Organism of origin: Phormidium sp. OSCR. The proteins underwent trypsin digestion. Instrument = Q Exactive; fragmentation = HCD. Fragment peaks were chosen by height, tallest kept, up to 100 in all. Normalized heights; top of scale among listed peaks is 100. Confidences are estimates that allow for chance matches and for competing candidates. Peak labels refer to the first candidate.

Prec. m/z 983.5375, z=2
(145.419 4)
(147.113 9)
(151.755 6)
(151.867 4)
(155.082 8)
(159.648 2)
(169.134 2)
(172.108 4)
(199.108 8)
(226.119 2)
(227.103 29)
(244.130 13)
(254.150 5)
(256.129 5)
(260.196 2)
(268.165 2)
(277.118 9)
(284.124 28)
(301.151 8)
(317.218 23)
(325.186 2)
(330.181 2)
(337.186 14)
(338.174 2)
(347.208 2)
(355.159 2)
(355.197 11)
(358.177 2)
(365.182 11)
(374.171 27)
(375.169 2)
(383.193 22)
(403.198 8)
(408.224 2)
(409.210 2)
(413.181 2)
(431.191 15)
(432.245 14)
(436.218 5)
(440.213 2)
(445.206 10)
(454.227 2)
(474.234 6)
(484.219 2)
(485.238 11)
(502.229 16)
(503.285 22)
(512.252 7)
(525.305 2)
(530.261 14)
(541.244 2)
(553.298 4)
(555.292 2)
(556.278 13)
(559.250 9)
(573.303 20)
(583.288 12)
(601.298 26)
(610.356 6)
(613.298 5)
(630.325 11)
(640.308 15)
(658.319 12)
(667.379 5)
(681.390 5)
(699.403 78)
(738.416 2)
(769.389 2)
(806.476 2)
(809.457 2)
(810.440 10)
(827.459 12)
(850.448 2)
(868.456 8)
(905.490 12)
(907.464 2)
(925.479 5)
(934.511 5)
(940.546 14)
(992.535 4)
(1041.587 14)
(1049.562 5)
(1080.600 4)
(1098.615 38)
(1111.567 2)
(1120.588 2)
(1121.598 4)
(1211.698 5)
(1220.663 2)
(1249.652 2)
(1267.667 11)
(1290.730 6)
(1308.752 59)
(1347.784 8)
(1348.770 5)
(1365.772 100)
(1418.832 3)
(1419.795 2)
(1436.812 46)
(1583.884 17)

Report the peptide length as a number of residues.
Number of residues: 20.

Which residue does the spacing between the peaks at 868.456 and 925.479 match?
A gap of 57.023 fits glycine (G), residue mass 57.021.

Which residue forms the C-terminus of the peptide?
K, that is, lysine.

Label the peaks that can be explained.
  147.113 y1
  155.082 int(GP)
  199.108 int(PE-CO)
  226.119 int(QP)
  227.103 int(PE)
  254.150 b3
  260.196 y2
  268.165 int(GPL)
  277.118 int(EF)
  284.124 int(GPE)
  317.218 y3
  325.186 int(QPV)
  355.197 a4
  365.182 b4-H2O
  374.171 int(PEF)
  383.193 b4
  431.191 int(GPEF)
  432.245 y4
  440.213 int(PVADG)
  445.206 int(PEFA)
  502.229 int(PEFAG)
  503.285 y5
  512.252 b5-H2O
  530.261 b5
  553.298 int(PVADGL)
  573.303 a6
  583.288 b6-H2O
  601.298 b6
  610.356 int(PLGTLQ)
  630.325 a7
  640.308 b7-H2O
  658.319 b7
  681.390 y7-H2O
  699.403 y7
  809.457 y8-H2O
  810.440 y8-NH3
  827.459 y8
  850.448 b9-H2O
  868.456 b9
  905.490 y18++
  907.464 b10-H2O
  925.479 b10
  940.546 y9
  1041.587 y10
  1080.600 y11-H2O
  1098.615 y11
  1121.598 b12-H2O
  1211.698 y12
  1249.652 b13-H2O
  1267.667 b13
  1290.730 y13-H2O
  1308.752 y13
  1365.772 y14
  1419.795 y15-NH3
  1436.812 y15
  1583.884 y16

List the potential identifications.
1. VGPEFAGPLGTLQPVADGLK | secure

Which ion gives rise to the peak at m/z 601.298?
m/z: 601.298 | Ion: b6 | Description: the first 6 residues (VGPEFA), charge 1+

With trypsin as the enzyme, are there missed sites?
No, none.